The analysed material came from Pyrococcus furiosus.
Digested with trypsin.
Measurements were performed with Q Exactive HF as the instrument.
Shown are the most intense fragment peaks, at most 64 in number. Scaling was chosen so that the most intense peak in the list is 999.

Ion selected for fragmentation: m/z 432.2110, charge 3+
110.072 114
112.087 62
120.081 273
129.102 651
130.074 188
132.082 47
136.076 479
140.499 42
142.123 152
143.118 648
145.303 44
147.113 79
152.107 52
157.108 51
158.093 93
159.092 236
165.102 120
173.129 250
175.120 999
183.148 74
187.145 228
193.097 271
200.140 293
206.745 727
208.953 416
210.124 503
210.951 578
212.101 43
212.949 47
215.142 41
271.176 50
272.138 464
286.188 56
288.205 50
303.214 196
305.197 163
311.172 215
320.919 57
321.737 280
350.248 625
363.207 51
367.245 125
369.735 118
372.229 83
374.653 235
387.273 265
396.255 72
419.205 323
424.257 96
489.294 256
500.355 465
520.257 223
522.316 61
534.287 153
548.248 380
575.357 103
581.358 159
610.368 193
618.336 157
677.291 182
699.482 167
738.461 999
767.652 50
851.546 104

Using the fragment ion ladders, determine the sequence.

The precursor, m/z 432.2110 with charge state 3+, has neutral mass 1293.611 Da.

y series read C-terminus first; origin at water plus a proton (19.018):
y1 175.120: +156.102 = R
y2 303.214: +128.094 = K
y3 489.294: +186.080 = W
y4 618.336: +129.042 = E
Subtracting the last y ion from MH+: 676.28 = a stretch that the mass alone does not identify

Here is the b series, read from the N-terminus and starting from a proton (1.007):
b2 272.138: +271.131 = possibly D + R (order not shown)
b3 419.205: +147.067 = F
b4 548.248: +129.043 = E
b5 677.291: +129.043 = E

Reading, N- to C-terminus: <271.131>FEEEWKR (unresolved stretches are given as masses).

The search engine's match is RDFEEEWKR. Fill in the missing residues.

The gap of 271.131 is RD, calculated 271.128.
Peptide mass: 1293.610 Da (calculated).

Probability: 99%
Matched peaks:
112.087  immonium R-NH3
120.081  immonium F
157.108  y1-H2O
158.093  y1-NH3
159.092  immonium W
175.120  y1
272.138  b2
286.188  y2-NH3
303.214  y2
419.205  b3
489.294  y3
548.248  b4
618.336  y4
677.291  b5